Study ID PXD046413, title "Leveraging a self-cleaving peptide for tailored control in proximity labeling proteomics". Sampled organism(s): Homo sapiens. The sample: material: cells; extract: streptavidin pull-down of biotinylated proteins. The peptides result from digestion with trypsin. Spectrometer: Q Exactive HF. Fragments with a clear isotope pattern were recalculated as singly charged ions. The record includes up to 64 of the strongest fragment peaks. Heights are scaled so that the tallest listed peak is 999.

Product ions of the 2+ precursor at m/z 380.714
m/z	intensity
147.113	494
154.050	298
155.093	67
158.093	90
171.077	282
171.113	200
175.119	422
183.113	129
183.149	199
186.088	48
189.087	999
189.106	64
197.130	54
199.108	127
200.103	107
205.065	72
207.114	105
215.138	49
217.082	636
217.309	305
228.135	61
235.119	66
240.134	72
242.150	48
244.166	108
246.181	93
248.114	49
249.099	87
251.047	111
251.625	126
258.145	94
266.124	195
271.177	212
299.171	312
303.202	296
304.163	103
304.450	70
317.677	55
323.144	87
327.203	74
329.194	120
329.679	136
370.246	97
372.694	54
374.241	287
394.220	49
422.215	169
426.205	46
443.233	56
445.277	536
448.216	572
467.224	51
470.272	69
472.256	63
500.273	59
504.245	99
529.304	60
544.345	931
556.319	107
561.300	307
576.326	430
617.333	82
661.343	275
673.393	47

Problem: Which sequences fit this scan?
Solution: {"SEVAAGVK": "99%"}

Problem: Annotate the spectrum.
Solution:
189.087	a2
544.345	y6
217.082	b2
445.277	y5
147.113	y1
299.171	int VAAG
303.202	y3
374.241	y4
200.103	int AAG
246.181	y2
228.135	int AGV
242.150	int VAA
673.393	y7

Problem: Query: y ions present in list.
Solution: y1, y2, y3, y4, y5, y6 and y7.

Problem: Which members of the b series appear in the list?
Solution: b2.

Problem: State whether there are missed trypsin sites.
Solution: Missed sites: 0.